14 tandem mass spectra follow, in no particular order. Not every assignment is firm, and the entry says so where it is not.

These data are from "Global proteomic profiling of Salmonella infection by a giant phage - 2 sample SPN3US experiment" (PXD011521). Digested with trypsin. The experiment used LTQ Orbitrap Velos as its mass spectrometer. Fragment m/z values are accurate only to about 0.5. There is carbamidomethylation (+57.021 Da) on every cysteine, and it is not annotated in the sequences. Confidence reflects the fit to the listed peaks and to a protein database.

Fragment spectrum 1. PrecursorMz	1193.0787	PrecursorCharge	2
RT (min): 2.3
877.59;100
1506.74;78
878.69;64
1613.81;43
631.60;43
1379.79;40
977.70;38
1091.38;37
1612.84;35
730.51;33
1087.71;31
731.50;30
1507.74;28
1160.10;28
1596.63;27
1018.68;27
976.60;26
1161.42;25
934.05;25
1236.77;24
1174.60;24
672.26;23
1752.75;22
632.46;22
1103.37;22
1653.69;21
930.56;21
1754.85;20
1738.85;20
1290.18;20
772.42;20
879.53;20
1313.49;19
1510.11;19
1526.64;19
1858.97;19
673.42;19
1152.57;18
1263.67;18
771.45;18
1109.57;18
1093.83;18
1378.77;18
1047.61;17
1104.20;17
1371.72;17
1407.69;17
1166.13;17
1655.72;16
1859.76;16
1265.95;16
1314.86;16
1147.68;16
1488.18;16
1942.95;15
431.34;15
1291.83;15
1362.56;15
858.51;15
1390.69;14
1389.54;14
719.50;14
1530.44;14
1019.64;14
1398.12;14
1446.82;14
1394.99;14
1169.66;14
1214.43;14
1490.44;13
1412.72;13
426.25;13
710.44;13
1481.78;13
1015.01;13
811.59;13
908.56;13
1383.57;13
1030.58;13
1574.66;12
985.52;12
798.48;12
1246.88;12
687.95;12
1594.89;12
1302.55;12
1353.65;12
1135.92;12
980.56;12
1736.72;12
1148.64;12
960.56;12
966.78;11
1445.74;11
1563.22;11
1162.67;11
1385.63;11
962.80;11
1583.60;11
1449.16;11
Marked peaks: 426.25 b5-NH3, 431.34 y4, 631.60 y6, 632.46 y6+i, 673.42 b7, 730.51 y7, 772.42 b8, 877.59 y8, 878.69 y8+i, 976.60 y9, 1047.61 y10, 1263.67 y12, 1378.77 y13, 1390.69 b14-H2O, 1612.84 y15
Putative peptide: QATAAVMVSM[+15.9949]DDTAVFVTVVGQK with an M+1 precursor
Conf.: 0.40
Runners-up: Q[+0.9840]ATAAVMVSM[+15.9949]DDTAVFVTVVGQK, probability 0.10; QATAAVMVSM[+15.9949]DDTAVFVTVVGQ[+0.9840]K, probability 0.05
Precursor neutral mass: 2384.143 Da (M+1 peak)

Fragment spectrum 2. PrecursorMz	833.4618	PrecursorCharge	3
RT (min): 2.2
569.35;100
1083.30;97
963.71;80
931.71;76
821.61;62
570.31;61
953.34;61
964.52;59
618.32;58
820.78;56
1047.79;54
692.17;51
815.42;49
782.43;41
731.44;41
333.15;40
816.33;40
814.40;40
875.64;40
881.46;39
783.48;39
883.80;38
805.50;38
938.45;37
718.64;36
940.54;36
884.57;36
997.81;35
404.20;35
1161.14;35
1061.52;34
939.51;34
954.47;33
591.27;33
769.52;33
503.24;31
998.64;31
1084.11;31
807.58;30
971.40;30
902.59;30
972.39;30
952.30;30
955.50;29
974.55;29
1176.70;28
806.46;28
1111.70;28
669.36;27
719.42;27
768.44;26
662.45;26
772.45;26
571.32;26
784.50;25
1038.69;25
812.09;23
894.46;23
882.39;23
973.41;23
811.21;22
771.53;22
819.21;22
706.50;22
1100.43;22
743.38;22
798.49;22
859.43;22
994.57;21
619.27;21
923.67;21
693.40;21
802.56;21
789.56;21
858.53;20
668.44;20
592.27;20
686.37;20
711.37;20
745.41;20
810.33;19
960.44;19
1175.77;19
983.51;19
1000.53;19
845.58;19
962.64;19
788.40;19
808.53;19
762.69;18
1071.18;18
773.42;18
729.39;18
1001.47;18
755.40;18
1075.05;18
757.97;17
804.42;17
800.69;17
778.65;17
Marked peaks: 333.15 y3, 404.20 y4, 503.24 y5, 618.32 y6, 619.27 y6+i, 662.45 b12^2, 731.44 y7, 768.44 b7, 769.52 b14^2, 881.46 b8, 882.39 b8+i, 940.54 b17^2, 960.44 y9, 971.40 y18^2, 994.57 b9, 1047.79 b19^2, 1061.52 y10, 1083.30 b20^2
Putative peptide: QQGIEVLLLTDLLTQTLDVADAK with an M+1 precursor
Conf.: 0.99
Runners-up: -
Backbone bonds with an ion: 12 of 22
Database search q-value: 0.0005
Precursor neutral mass: 2497.364 Da (M+1 peak)

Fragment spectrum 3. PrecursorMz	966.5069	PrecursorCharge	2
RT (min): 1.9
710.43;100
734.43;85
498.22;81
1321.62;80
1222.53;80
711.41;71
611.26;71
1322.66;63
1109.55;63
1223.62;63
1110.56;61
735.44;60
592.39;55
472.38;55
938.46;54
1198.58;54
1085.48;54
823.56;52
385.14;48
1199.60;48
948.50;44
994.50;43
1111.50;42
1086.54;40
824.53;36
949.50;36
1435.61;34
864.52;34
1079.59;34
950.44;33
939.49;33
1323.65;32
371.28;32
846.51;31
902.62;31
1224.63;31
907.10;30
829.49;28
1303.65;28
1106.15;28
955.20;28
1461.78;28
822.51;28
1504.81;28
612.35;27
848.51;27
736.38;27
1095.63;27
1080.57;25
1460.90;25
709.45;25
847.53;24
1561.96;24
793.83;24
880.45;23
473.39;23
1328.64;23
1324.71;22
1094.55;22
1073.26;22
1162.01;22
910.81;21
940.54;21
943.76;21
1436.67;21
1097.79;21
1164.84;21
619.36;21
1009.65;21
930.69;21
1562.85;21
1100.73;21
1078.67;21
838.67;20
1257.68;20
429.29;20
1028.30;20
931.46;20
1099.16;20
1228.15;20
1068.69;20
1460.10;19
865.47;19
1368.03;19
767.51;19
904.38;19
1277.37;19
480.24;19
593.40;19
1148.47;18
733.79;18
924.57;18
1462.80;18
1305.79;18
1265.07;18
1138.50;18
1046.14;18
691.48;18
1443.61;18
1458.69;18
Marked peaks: 371.28 y3, 385.14 b4, 472.38 y4, 473.39 y4+i, 480.24 b5-H2O, 498.22 b5, 611.26 b6, 612.35 b6+i, 619.36 y5, 710.43 b7, 734.43 y6, 823.56 b8, 829.49 y7-H2O, 938.46 b9, 939.49 b9+i, 994.50 y8, 1085.48 b10, 1086.54 b10+i, 1109.55 y9, 1198.58 b11, 1199.60 b11+i, 1222.53 y10, 1223.62 y10+i, 1303.65 y11-H2O, 1321.62 y11, 1322.66 y11+i
Putative peptide: [+42.0106]-DLGGLIVIDFIDM[+15.9949]TPVR
Conf.: 0.85
Runners-up: -
Backbone bonds with an ion: 11 of 16
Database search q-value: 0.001
Precursor neutral mass: 1930.999 Da

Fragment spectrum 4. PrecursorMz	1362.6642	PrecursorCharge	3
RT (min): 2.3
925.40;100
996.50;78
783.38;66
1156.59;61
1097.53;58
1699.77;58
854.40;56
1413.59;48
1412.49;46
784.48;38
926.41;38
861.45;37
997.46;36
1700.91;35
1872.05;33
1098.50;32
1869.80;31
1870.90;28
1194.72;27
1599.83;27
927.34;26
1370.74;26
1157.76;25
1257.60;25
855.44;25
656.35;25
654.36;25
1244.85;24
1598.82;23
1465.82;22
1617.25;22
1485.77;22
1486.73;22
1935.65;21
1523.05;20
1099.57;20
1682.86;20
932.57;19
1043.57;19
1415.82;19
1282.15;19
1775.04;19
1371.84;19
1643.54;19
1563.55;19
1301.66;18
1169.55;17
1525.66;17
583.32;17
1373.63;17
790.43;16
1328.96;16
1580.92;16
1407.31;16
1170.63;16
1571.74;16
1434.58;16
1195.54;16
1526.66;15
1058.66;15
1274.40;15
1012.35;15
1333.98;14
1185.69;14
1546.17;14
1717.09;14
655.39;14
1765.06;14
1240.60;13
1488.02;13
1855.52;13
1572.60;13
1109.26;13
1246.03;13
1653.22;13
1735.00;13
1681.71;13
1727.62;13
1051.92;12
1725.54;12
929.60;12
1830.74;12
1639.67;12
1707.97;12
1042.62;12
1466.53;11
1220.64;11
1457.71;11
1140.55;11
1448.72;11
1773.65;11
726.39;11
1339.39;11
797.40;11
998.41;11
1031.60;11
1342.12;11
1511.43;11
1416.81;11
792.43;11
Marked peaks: 583.32 y5, 654.36 y6 or b6, 783.38 y7, 784.48 y7+i, 854.40 y8, 855.44 y8+i, 925.40 y9, 926.41 y9+i, 929.60 b8, 996.50 y10, 997.46 y10+i, 1051.92 y21^2, 1097.53 y11, 1098.50 y11+i, 1109.26 y22^2, 1156.59 b10, 1157.76 b10+i, 1240.60 b11-NH3, 1244.85 y25^2, 1257.60 b11, 1370.74 b12, 1371.84 b12+i, 1412.49 y14, 1413.59 y14+i, 1465.82 y29^2, 1485.77 b13, 1525.66 y15, 1526.66 y15+i, 1598.82 b14, 1599.83 b14+i, 1643.54 y32^2 or b32-H2O^2, 1682.86 b15-NH3, 1699.77 b15, 1700.91 b15+i, 1717.09 b33^2 or y33^2, 1830.74 y35^2, 1869.80 b36^2 or b17
Putative peptide: LEALLNFQQVTLDLTGLDM[+15.9949]ASASLLDEATAAAEAM[+31.9898]AMAK
Conf.: 0.50
Runners-up: LEALLNFQQVTLDLTGLDM[+15.9949]ASASLLDEATAAAEAMAM[+31.9898]AK, probability 0.35
The site of the modification is ambiguous.
Precursor neutral mass: 4084.971 Da

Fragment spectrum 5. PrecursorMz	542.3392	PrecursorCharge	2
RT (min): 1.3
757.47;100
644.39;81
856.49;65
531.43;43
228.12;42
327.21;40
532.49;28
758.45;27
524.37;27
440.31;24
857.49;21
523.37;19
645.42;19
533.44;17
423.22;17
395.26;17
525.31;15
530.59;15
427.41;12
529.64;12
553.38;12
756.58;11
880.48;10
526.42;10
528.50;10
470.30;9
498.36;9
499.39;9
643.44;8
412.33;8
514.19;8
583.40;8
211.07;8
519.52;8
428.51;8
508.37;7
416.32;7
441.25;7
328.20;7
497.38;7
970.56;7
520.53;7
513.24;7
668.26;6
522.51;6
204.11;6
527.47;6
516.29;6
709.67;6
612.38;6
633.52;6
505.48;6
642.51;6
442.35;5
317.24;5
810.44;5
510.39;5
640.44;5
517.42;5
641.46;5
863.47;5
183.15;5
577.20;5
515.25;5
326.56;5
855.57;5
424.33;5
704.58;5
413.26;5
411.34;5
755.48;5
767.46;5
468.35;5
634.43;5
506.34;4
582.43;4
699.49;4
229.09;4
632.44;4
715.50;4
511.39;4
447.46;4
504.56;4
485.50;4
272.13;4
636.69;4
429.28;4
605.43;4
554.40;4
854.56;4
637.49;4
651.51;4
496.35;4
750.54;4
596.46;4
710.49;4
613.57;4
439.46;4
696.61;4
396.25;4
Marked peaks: 204.11 y2, 211.07 b2-NH3, 228.12 b2, 317.24 y3, 327.21 b3, 412.33 a4, 416.32 y4, 423.22 b4-NH3, 424.33 b4-NH3+i, 440.31 b4, 441.25 b4+i, 514.19 y5-NH3, 531.43 y5, 553.38 b5, 554.40 b5+i, 644.39 y6, 645.42 y6+i, 757.47 y7, 758.45 y7+i, 767.46 b7, 856.49 y8, 857.49 y8+i, 863.47 b8-NH3, 880.48 b8, 970.56 y9
Putative peptide: LNVLIN[+0.9840]VLGK
Conf.: 0.98
Runners-up: -
Backbone bonds with an ion: 8 of 9
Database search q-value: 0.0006
Precursor neutral mass: 1082.664 Da

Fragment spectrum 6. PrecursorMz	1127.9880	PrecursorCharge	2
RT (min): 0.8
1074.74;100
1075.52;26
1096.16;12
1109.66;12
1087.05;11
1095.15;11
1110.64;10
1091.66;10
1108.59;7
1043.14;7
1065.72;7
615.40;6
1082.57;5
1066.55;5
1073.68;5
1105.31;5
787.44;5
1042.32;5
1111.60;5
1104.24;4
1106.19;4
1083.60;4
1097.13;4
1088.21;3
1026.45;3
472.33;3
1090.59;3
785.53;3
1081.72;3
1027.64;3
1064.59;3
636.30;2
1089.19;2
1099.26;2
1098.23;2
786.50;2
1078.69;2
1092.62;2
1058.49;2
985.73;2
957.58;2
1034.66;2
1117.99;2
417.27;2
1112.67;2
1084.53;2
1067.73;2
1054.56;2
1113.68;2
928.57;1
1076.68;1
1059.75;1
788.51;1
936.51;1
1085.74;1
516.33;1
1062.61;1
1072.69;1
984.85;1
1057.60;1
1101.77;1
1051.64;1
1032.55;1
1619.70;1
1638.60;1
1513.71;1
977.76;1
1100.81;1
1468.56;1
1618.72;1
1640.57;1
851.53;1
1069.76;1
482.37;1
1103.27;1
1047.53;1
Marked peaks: none made
Putative peptide: no confident match
Precursor neutral mass: 2253.961 Da

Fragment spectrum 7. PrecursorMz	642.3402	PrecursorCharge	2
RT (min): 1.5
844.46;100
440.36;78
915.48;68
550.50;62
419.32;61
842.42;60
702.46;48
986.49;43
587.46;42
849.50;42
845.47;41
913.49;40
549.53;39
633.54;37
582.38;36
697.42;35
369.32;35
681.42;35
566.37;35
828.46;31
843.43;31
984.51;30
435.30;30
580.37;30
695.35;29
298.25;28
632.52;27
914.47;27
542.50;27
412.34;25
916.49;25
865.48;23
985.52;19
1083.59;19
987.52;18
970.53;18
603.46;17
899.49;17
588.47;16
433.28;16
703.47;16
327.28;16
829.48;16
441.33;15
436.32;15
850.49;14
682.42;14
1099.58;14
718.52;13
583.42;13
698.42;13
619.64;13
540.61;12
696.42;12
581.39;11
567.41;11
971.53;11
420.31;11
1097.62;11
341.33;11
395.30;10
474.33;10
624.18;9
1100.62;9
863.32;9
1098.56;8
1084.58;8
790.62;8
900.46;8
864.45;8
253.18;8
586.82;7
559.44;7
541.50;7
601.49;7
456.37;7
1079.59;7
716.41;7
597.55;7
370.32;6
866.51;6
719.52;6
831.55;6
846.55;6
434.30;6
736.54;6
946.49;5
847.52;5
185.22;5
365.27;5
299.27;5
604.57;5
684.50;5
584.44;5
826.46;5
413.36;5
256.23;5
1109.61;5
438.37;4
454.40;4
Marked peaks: 185.22 b2, 298.25 b3, 341.33 a4, 369.32 b4, 370.32 b4+i, 412.34 a5, 435.30 y3, 440.36 b5, 441.33 b5+i, 550.50 y9^2, 559.44 a6, 582.38 y4, 583.42 y4+i, 587.46 b6, 588.47 b6+i, 633.54 prec-H2O^2, 684.50 b7-H2O, 697.42 y5, 698.42 y5+i, 702.46 b7, 703.47 b7+i, 826.46 y6-H2O, 831.55 b8-H2O, 844.46 y6, 845.47 y6+i, 849.50 b8, 850.49 b8+i, 915.48 y7, 916.49 y7+i, 986.49 y8, 987.52 y8+i, 1099.58 y9, 1100.62 y9+i, 1109.61 b10
Putative peptide: ALLAAFDFP[+15.9949]FR
Conf.: 0.65
Runners-up: -
Precursor neutral mass: 1282.666 Da

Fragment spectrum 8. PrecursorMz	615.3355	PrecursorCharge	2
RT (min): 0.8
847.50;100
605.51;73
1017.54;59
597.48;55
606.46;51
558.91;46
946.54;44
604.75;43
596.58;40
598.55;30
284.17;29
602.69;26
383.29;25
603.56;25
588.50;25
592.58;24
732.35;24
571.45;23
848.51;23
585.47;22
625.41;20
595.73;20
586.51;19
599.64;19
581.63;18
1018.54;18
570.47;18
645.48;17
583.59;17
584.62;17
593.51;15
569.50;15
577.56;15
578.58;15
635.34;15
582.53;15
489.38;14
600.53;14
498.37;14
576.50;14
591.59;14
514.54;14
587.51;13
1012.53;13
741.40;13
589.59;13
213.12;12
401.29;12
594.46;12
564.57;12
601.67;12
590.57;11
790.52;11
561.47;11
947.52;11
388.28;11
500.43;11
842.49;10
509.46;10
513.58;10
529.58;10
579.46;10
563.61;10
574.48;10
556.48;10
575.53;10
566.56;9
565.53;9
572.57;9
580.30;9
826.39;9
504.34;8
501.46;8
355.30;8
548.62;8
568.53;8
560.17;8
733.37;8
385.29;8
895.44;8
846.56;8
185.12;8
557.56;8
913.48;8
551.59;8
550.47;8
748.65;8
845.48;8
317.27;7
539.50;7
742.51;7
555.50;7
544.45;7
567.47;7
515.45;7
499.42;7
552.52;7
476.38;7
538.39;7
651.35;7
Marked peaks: 185.12 a2, 213.12 b2, 284.17 b3, 317.27 y3, 355.30 a4, 383.29 b4, 388.28 y4, 489.38 y5, 498.37 b5, 509.46 y11^2, 558.91 y12^2, 588.50 y6, 589.59 y6+i, 645.48 y7, 741.40 b8, 742.51 b8+i, 842.49 b9, 847.50 y9, 848.51 y9+i, 895.44 b10-H2O, 913.48 b10, 946.54 y10, 947.52 y10+i, 1012.53 b11, 1017.54 y11, 1018.54 y11+i
Putative peptide: [+42.0106]-AVAVDSGVTAVAK
Conf.: 0.80
Runners-up: -
Precursor neutral mass: 1228.656 Da

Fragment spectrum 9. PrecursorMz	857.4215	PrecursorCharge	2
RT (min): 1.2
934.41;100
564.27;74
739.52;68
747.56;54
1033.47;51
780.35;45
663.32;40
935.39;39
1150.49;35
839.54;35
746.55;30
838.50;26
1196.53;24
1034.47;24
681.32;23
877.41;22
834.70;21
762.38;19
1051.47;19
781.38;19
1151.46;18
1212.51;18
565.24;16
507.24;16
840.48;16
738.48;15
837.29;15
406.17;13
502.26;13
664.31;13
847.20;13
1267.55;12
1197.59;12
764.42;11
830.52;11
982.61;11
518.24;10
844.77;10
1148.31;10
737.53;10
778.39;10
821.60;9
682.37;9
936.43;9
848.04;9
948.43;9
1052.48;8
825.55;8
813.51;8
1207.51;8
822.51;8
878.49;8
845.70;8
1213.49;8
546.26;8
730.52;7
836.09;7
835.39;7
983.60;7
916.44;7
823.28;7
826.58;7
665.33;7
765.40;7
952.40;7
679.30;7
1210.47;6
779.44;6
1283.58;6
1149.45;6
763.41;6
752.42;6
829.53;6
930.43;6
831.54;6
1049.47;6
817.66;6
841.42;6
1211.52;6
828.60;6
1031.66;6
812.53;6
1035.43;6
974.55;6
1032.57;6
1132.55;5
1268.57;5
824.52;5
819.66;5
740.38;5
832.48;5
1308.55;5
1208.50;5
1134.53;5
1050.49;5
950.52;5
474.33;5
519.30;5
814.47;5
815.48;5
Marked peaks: none made
Putative peptide: not identified
Precursor neutral mass: 1712.828 Da

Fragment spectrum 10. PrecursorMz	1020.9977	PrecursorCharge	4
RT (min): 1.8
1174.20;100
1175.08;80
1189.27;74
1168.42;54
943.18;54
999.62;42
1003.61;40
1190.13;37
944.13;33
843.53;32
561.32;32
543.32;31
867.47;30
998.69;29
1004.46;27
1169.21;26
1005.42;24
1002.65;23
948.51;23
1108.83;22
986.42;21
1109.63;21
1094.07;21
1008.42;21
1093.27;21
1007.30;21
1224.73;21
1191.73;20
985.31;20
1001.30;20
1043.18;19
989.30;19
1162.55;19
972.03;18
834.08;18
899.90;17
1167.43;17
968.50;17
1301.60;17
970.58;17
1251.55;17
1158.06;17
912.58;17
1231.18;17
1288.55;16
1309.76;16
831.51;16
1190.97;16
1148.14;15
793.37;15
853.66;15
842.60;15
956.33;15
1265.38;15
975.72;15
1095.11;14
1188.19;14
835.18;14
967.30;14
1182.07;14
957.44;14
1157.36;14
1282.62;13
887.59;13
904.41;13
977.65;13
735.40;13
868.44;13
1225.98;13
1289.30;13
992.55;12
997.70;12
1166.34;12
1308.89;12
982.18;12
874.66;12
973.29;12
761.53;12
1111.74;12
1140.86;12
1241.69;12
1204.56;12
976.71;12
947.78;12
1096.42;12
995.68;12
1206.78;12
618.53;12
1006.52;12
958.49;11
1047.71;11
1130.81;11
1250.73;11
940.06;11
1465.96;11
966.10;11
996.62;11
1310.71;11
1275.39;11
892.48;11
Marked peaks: 543.32 b6-H2O, 561.32 b6, 867.47 y7, 868.44 y7+i, 904.41 b9, 943.18 y16^2, 998.69 b18^2, 999.62 y17^2, 1043.18 y18^2, 1174.20 y30^3, 1250.73 y21^2, 1465.96 y25^2
Putative peptide: AFATGLPVFM[+15.9949]VNTNTWQTSLSLQSFNLEVPVDDHER with an M+1 precursor
Conf.: 0.70
Runners-up: AFATGLPVFM[+15.9949]VNTNTWQTSLSLQ[+0.9840]SFNLEVPVDDHER, probability 0.10
The 1 Da shift has two readings: isotope or deamidation.
Precursor neutral mass: 4079.962 Da (M+1 peak)

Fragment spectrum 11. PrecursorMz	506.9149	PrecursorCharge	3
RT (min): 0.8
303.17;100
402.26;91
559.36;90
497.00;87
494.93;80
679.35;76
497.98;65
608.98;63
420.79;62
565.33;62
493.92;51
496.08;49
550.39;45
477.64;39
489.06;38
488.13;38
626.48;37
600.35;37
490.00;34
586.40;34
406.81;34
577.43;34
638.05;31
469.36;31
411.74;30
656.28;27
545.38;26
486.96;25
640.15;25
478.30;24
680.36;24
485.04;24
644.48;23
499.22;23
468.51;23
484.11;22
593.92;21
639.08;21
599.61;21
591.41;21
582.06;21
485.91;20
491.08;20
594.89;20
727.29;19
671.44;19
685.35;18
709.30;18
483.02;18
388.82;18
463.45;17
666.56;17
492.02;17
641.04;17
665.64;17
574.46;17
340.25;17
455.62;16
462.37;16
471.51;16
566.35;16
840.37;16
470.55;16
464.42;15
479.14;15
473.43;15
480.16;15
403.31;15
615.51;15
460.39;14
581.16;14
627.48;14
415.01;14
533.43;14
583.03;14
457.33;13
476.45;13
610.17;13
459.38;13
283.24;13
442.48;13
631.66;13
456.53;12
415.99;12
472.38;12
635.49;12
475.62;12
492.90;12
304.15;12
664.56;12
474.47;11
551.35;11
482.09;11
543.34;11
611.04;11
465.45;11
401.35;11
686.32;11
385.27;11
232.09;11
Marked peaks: 232.09 y2, 303.17 y3, 340.25 y6^2, 402.26 y4, 403.31 y4+i, 420.79 b7^2, 477.64 b8^2, 559.36 b9^2, 565.33 y5, 566.35 y5+i, 608.98 b10^2, 644.48 b11^2, 656.28 b5, 679.35 y6, 680.36 y6+i, 727.29 b6, 840.37 b7
Putative peptide: EEHLM[+15.9949]ALNYVAGR
Conf.: 0.70
Runners-up: EEHLMSLNYVAGR, probability 0.15
The fragments do not clearly separate these candidates.
Precursor neutral mass: 1517.723 Da

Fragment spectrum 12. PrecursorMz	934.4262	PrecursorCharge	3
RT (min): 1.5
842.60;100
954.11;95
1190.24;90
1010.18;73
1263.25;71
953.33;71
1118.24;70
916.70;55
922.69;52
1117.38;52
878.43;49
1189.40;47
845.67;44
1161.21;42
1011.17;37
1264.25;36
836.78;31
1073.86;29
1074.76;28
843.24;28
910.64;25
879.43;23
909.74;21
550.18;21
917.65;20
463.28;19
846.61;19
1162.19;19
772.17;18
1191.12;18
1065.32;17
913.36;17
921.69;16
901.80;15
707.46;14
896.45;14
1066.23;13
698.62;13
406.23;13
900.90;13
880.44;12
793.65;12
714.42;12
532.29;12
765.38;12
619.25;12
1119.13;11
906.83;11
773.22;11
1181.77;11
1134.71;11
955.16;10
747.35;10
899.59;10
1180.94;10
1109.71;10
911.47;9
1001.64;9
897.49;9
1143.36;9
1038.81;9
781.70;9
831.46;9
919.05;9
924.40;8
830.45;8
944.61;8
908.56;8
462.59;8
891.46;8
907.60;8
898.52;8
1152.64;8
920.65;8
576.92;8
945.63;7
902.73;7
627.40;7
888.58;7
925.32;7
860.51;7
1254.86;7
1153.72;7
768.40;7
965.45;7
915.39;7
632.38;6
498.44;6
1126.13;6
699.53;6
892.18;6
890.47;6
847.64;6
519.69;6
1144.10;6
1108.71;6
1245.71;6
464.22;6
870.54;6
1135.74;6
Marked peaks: 406.23 b3-H2O, 498.44 y4, 550.18 b5-H2O, 576.92 y10^2, 627.40 y5, 714.42 y6, 765.38 b7-H2O, 793.65 y21^3, 842.60 y22^3, 845.67 y14^2, 878.43 b8-H2O, 879.43 b8-H2O+i, 896.45 b8, 897.49 b8+i, 924.40 y8, 953.33 y16^2, 965.45 b9-H2O, 1010.18 y17^2, 1117.38 y19^2, 1161.21 y20^2, 1189.40 y21^2, 1263.25 y22^2
Putative peptide: EFFGSSQLSQFM[+15.9949]DQ[+0.9840]NNPLSEITHK
Conf.: 0.40
Runners-up: EFFGSSQLSQFM[+15.9949]DQN[+0.9840]NPLSEITHK, probability 0.25; EFFGSSQLSQ[+0.9840]FM[+15.9949]DQNNPLSEITHK, probability 0.15; EFFGSSQLSQFM[+15.9949]DQNN[+0.9840]PLSEITHK, probability 0.15
The site of the modification is ambiguous.
Precursor neutral mass: 2800.257 Da

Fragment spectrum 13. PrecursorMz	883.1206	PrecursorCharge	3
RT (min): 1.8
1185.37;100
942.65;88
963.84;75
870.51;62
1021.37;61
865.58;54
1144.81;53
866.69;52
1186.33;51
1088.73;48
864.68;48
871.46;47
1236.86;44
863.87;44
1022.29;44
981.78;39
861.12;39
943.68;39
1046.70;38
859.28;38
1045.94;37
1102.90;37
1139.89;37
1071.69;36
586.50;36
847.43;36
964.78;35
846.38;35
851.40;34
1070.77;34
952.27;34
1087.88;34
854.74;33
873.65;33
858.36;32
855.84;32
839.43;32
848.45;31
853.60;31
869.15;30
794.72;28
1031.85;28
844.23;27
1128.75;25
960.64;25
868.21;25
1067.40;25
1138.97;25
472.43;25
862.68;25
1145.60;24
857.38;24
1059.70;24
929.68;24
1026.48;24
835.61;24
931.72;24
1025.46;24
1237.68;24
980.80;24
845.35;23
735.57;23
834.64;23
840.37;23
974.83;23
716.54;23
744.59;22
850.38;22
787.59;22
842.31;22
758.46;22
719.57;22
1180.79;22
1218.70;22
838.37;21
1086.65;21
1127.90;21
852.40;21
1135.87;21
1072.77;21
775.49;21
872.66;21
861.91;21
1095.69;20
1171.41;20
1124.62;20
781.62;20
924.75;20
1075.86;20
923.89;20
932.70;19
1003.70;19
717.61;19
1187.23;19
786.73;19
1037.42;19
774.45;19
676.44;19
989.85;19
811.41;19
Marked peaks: none made
Putative peptide: not identified
Precursor neutral mass: 2646.340 Da

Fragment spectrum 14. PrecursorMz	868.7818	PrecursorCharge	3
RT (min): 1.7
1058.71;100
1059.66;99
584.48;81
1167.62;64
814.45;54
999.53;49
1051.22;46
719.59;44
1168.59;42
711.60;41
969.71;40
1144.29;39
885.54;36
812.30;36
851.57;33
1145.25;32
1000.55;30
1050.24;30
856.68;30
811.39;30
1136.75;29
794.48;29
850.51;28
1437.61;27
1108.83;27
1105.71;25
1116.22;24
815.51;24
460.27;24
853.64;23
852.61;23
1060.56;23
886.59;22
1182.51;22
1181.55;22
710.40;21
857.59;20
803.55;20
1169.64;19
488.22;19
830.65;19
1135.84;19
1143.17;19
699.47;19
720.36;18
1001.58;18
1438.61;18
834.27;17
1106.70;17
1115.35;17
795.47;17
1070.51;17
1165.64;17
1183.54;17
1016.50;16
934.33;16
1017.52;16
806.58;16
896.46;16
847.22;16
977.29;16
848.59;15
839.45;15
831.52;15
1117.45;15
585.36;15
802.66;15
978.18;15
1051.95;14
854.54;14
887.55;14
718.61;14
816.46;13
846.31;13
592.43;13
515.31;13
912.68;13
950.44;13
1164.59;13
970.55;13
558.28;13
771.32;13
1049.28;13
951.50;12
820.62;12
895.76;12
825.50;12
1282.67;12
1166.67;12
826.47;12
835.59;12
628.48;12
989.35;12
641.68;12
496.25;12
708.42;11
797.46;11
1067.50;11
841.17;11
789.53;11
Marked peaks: 460.27 a5, 488.22 b5, 515.31 y5, 584.48 y12^2, 628.48 y6, 699.47 y7, 719.59 b13^2, 794.48 y16^2 or b15-H2O^2, 797.46 y8-NH3, 803.55 b15^2, 812.30 y23^3, 814.45 y8, 815.51 y8+i, 851.57 b16-H2O^2, 885.54 y9, 886.59 y9+i, 999.53 y10, 1000.55 y10+i, 1058.71 y20^2, 1070.51 y11, 1144.29 y22^2, 1167.62 y12, 1168.59 y12+i, 1282.67 y13, 1437.61 b13, 1438.61 b13+i
Putative peptide: LGFGIYNVH[+15.9949]TGFDPANADALAALLK
Conf.: 0.65
Runners-up: -
Precursor neutral mass: 2603.324 Da